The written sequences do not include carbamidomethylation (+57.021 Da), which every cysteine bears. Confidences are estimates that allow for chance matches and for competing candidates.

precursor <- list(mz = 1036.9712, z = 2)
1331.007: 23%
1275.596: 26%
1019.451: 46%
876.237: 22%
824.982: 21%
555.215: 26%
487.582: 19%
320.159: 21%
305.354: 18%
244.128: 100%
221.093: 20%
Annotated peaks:
y2+	244.128
b2+	221.093
b3+	320.159
b11+	1275.596
Interpretation: GYVFEHQDSIVSTHDNPQ, possible, 60%
Observed mass: 2071.928 Da

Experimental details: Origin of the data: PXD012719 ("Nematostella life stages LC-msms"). Organism: Nematostella vectensis. The enzyme used for digestion was trypsin. Instrument | Q Exactive. Fragment m/z values are singly charged equivalents where a charge could be assigned, and as recorded otherwise.